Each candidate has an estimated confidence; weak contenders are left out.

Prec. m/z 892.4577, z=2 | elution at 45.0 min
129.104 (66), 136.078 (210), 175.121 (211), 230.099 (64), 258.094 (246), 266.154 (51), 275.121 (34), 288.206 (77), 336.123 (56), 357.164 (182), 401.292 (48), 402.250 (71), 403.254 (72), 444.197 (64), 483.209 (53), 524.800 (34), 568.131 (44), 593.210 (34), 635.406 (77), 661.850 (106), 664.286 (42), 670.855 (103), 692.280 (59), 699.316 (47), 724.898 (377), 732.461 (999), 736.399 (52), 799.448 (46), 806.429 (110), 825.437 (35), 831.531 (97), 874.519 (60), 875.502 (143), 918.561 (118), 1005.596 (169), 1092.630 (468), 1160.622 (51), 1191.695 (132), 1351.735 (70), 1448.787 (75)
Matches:
1) GDYPC(cam)VSSSVPPHLLR | 0.99
Monoisotopic mass: 1782.8723 Da | Precursor error: +16.0 ppm | Matched intensity: 79% | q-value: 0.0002 | Protein: Glutamyl aminopeptidase (pepA, A0AAW8R9U3) | Precursor neutral mass: 1782.901 Da | Residues the ladder does not order: G1-D2, P12-H13
Assignments: {"y6": 732.461, "y10": 1092.630, "y13²⁺": 724.898, "internal PC(cam)": 258.094, "y1": 175.121, "imm(Y)": 136.078, "internal PC(cam)V": 357.164, "y9": 1005.596, "y11": 1191.695, "y8": 918.561, "y14²⁺": 806.429, "y7": 831.531, "y5": 635.406, "y2": 288.206, "y13": 1448.787, "y12": 1351.735, "internal PC(cam)VS": 444.197, "internal PC(cam)-CO": 230.099, "b6": 692.280, "b3": 336.123, "y3": 401.292, "a6": 664.286, "b5": 593.210}

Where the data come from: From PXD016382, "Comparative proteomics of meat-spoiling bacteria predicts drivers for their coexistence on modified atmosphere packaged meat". Cleavage enzyme: trypsin. The instrument was Q Exactive HF-X, and the fragmentation method was HCD.